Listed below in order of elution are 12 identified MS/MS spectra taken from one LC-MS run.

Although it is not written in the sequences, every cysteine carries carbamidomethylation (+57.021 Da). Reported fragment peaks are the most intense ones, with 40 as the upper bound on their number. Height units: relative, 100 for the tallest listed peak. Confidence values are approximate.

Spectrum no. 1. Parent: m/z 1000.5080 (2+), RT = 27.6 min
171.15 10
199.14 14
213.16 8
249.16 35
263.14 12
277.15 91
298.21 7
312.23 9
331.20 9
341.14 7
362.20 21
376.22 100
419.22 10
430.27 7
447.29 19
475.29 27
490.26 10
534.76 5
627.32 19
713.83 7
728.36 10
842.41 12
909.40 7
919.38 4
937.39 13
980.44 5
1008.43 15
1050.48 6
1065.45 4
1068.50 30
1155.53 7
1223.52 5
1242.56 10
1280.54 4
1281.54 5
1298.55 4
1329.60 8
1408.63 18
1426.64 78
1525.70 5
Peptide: YLVVVPSSSPENTHAGGTGK
How sure: 90%
Alternatives: none in contention
Marked peaks: 171.15 internal-VV-CO | 199.14 internal-VV | 213.16 internal-LV | 249.16 a2+ | 277.15 b2+ | 298.21 internal-VVV | 312.23 internal-LVV | 341.14 internal-PEN | 362.20 y4+ | 376.22 b3+ | 419.22 y5+ | 447.29 a4+ | 475.29 b4+ | 490.26 y6+ | 534.76 y11++ | 627.32 y7+ | 713.83 y15++ | 728.36 y8+ | 842.41 y9+ | 1050.48 y11-H2O+ | 1068.50 y11+ | 1155.53 y12+ | 1242.56 y13+ | 1329.60 y14+ | 1408.63 y15-H2O+ | 1426.64 y15+ | 1525.70 y16+

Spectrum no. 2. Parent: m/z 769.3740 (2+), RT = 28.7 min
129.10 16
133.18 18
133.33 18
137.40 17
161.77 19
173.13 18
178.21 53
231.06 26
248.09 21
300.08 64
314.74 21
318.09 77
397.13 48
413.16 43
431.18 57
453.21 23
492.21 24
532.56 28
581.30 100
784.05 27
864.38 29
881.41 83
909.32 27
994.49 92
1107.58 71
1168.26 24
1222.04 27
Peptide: DDSIIIQGDYRDK
How sure: 99%
Alternatives: none in contention
Marked peaks: 129.10 y1-H2O+ | 231.06 b2+ | 300.08 b3-H2O+ | 318.09 b3+ | 413.16 b4-H2O+ | 431.18 b4+ | 581.30 y4+ | 864.38 y7-NH3+ | 881.41 y7+ | 994.49 y8+ | 1107.58 y9+

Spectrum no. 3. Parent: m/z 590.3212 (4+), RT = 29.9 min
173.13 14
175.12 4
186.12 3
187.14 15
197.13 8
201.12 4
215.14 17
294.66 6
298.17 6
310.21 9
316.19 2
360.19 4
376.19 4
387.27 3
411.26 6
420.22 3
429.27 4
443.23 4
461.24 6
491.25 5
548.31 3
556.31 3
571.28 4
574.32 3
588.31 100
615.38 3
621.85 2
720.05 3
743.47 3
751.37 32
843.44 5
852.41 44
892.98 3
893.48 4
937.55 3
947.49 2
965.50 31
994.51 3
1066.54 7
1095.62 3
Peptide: SLTSGKVLDNTFSAGHKIDVIR
How sure: 90%
Alternatives: none in contention
Marked peaks: 173.13 a2+ | 175.12 y1+ | 201.12 b2+ | 387.27 y3+ | 548.31 y10++ | 556.31 b6-H2O+ | 574.32 b6+ | 615.38 y5+ | 621.85 y11++ | 720.05 y20+++ | 743.47 y6+ | 843.44 y15++ | 892.98 y16++ | 893.48 y16++ isotope | 937.55 y8+ | 1095.62 y10+
Another precursor seems to contribute: LTLTYPASTGR, 2+, precursor 590.32. Ions: 215.14 b2+ | 420.22 y4+ | 429.27 b4+ | 491.25 y5+ | 588.31 y6+ | 751.37 y7+ | 852.41 y8+ | 965.50 y9+ | 1066.54 y10+

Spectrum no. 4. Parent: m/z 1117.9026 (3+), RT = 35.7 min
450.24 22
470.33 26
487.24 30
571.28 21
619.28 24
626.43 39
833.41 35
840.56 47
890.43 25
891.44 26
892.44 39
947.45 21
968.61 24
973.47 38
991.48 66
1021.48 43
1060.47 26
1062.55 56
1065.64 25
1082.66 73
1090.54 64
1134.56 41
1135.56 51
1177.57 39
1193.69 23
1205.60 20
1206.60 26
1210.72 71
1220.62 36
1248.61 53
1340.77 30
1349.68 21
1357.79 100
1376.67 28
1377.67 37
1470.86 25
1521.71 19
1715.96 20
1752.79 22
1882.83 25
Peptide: EFRGETLGTVSAQSSSDEIFQNQTIRPILK
How sure: 99%
Alternatives: none in contention
Marked peaks: 470.33 y4+ | 487.24 b9-H2O++ | 619.28 b5+ | 626.43 y5+ | 833.41 b7+ | 840.56 y7+ | 890.43 b8+ | 891.44 b8+ isotope | 968.61 y8+ | 973.47 b9-H2O+ | 991.48 b9+ | 1062.55 a10+ | 1065.64 y9-NH3+ | 1082.66 y9+ | 1090.54 b10+ | 1177.57 b11+ | 1193.69 y10-NH3+ | 1210.72 y10+ | 1220.62 a12+ | 1248.61 b12+ | 1340.77 y11-NH3+ | 1357.79 y11+ | 1376.67 b13+ | 1377.67 b13+ isotope | 1470.86 y12+ | 1752.79 b17+

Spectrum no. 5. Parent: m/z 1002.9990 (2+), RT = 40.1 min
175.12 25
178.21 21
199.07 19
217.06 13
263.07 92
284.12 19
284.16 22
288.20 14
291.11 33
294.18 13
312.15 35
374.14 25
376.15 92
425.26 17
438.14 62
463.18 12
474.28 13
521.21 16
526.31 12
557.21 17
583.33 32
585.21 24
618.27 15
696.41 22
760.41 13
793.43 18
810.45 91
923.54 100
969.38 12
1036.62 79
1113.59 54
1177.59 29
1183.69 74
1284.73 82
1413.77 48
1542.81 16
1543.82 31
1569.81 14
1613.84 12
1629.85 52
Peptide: M(ox)DISEETFIINLGTHIR
How sure: 99%
Alternatives: none in contention
Marked peaks: 175.12 y1+ | 199.07 b2-CH4SO+ | 263.07 b2+ | 288.20 y2+ | 312.15 b3-CH4SO+ | 376.15 b3+ | 425.26 y3+ | 463.18 b4+ | 526.31 y4+ | 583.33 y5+ | 696.41 y6+ | 793.43 y7-NH3+ | 810.45 y7+ | 923.54 y8+ | 969.38 b8+ | 1036.62 y9+ | 1183.69 y10+ | 1284.73 y11+ | 1413.77 y12+ | 1542.81 y13+ | 1629.85 y14+

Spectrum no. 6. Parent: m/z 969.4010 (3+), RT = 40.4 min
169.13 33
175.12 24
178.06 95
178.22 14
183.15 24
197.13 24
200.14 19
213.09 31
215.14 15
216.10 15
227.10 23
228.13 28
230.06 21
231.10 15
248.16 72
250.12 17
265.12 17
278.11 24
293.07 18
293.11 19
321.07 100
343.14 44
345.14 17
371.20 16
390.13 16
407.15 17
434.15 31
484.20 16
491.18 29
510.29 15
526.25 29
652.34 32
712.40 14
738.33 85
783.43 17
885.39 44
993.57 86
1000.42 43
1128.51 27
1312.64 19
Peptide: CCLNYELDTYM(ox)DALKDFPDYDTK
How sure: 90%
Alternatives: none in contention
Marked peaks: 248.16 y2+ | 293.07 a2+ | 321.07 b2+ | 407.15 internal-NYE | 434.15 b3+ | 491.18 internal-PDYD | 526.25 y4+ | 738.33 y6+ | 885.39 y7+ | 1000.42 y8+ | 1128.51 y9+ | 1312.64 y11+

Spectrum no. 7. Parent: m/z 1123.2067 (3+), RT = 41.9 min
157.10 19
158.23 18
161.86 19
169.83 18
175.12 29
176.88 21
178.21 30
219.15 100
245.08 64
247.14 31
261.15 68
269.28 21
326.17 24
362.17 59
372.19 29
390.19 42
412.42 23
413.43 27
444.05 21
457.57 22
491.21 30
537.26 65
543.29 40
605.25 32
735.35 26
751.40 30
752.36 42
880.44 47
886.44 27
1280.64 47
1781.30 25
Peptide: FVDENFDEVKPTISHSEISAEIETIFENK
How sure: 90%
Alternatives: none in contention
Marked peaks: 219.15 a2+ | 245.08 internal-DE | 247.14 b2+ | 261.15 y2+ | 362.17 b3+ | 372.19 y3-H2O+ | 390.19 y3+ | 491.21 b4+ | 537.26 y4+ | 605.25 b5+ | 751.40 y6+ | 880.44 y7+ | 1280.64 y11+

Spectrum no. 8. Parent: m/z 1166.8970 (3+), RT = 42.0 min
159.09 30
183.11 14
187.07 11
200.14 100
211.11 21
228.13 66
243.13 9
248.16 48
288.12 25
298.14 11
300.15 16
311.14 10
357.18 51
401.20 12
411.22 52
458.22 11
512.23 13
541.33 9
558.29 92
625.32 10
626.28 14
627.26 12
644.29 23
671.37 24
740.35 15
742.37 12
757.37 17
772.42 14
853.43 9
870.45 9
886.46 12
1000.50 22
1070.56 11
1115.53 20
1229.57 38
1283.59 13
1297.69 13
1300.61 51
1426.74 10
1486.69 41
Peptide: NLETGEILADKIENATGGSVWANDNNTIFYTK
How sure: 99%
Alternatives: none in contention
Marked peaks: 159.09 immonium W | 187.07 internal-GE | 200.14 a2+ | 211.11 b2-NH3+ | 228.13 b2+ | 243.13 internal-LE | 248.16 y2+ | 288.12 internal-ETG | 300.15 internal-GEI | 311.14 internal-FY | 357.18 b3+ | 401.20 internal-LETG | 411.22 y3+ | 458.22 b4+ | 558.29 y4+ | 626.28 b6-H2O+ | 627.26 b6-NH3+ | 644.29 b6+ | 671.37 y5+ | 740.35 b7-NH3+ | 757.37 b7+ | 772.42 y6+ | 853.43 b8-NH3+ | 870.45 b8+ | 886.46 y7+ | 1000.50 y8+ | 1115.53 y9+ | 1229.57 y10+ | 1283.59 y11-NH3+ | 1297.69 b12+ | 1300.61 y11+ | 1426.74 b13+ | 1486.69 y12+

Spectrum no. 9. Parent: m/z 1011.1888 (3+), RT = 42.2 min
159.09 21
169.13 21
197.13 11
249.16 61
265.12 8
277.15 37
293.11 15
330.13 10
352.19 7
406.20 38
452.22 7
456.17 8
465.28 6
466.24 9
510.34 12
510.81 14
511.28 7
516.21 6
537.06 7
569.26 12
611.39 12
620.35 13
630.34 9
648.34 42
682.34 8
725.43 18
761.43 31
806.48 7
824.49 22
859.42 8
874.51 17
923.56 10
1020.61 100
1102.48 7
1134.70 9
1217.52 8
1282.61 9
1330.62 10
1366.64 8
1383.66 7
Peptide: LYEYLEDDKLTWVDDIPVVNTHIIK
How sure: 99%
Alternatives: none in contention
Marked peaks: 159.09 immonium W | 169.13 internal-PV-CO | 197.13 internal-PV | 249.16 a2+ | 265.12 internal-YE-CO | 277.15 b2+ | 293.11 internal-YE | 330.13 internal-VDD | 352.19 internal-THI | 406.20 b3+ | 452.22 internal-VNTH | 456.17 internal-YEY | 465.28 internal-THII | 466.24 internal-NTHI | 510.34 y4+ | 510.81 y9++ | 511.28 internal-PVVNT | 516.21 internal-WVDD | 569.26 b4+ | 611.39 y5+ | 648.34 internal-PVVNTH | 682.34 b5+ | 725.43 y6+ | 806.48 y7-H2O+ | 824.49 y7+ | 923.56 y8+ | 1020.61 y9+ | 1282.61 b10+ | 1366.64 b11-NH3+ | 1383.66 b11+

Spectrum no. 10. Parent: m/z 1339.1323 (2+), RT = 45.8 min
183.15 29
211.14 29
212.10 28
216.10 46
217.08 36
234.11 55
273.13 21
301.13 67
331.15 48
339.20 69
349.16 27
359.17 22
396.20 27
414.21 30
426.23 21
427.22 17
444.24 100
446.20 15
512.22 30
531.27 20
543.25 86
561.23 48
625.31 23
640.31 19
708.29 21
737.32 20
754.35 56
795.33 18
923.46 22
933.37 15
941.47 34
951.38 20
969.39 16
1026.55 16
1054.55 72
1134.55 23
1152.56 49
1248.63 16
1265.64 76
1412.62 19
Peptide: NPHYIEPSTLIPNFSDFSSSPLQS
How sure: 90%
Alternatives: none in contention
Marked peaks: 183.15 internal-IP-CO | 211.14 internal-IP | 212.10 b2+ | 216.10 y2-H2O+ | 217.08 y2-NH3+ | 234.11 y2+ | 273.13 internal-HY-CO | 301.13 internal-HY | 331.15 b3-H2O+ | 339.20 internal-PLQ | 349.16 b3+ | 359.17 internal-PNF | 414.21 internal-HYI | 426.23 y4-H2O+ | 427.22 y4-NH3+ | 444.24 y4+ | 446.20 internal-PNFS | 512.22 b4+ | 531.27 y5+ | 543.25 internal-HYIE | 561.23 internal-PNFSD | 625.31 b5+ | 640.31 internal-PHYIE | 708.29 internal-PNFSDF | 737.32 b6-NH3+ | 754.35 b6+ | 1134.55 b10-H2O+ | 1152.56 b10+ | 1248.63 b11-NH3+ | 1265.64 b11+ | 1412.62 y13+

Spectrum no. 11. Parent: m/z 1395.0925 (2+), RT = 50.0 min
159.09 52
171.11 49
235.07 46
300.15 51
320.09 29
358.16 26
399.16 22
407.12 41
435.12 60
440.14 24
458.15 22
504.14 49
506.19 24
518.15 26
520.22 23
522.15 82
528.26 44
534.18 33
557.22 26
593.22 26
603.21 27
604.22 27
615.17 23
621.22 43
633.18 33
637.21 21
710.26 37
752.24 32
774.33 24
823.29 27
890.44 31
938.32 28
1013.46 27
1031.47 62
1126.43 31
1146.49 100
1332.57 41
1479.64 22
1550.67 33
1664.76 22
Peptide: AVELDMDKEDWFAIWTESM(ox)GDDVA
How sure: 90%
Alternatives: none in contention
Marked peaks: 159.09 immonium W | 171.11 b2+ | 300.15 b3+ | 320.09 internal-M(ox)GD | 358.16 internal-ELD | 407.12 internal-SM(ox)GD | 435.12 internal-M(ox)GDD | 520.22 internal-DWFA | 528.26 b5+ | 710.26 y7+ | 774.33 b7+ | 1013.46 b9-H2O+ | 1031.47 b9+ | 1126.43 y10+ | 1146.49 b10+ | 1332.57 b11+ | 1479.64 b12+ | 1550.67 b13+

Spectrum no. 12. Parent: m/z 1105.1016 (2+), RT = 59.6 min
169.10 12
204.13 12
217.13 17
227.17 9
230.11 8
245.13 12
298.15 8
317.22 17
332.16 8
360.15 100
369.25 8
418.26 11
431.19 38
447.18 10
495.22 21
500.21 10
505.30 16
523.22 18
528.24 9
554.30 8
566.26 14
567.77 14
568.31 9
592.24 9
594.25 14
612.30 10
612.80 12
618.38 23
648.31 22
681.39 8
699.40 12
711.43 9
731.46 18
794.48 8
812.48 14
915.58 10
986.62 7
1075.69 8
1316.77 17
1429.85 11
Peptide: APFDYSVLTSAAAALLLSTIGK
How sure: 99%
Alternatives: none in contention
Marked peaks: 169.10 b2+ | 204.13 y2+ | 230.11 internal-SAA | 298.15 b3-H2O+ | 317.22 y3+ | 360.15 internal-PFD | 369.25 internal-AALL | 418.26 y4+ | 431.19 b4+ | 505.30 y5+ | 523.22 internal-PFDY | 566.26 a5+ | 594.25 b5+ | 618.38 y6+ | 731.46 y7+ | 915.58 y9+ | 986.62 y10+ | 1316.77 y14+ | 1429.85 y15+

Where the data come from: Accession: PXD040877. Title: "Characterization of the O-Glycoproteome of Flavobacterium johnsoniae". The sample was prepared from Flavobacterium johnsoniae UW101. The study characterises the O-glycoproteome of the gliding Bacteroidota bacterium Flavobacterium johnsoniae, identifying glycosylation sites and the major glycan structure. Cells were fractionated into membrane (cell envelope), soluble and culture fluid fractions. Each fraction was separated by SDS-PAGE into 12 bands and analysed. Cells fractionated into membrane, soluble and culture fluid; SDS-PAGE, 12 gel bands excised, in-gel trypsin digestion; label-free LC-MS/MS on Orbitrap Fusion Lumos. The sample: strain: UW101; material: soluble fraction; extract: SDS-PAGE gel bands, trypsin digest. Proteins were digested with trypsin. Instrument = Orbitrap Fusion Lumos.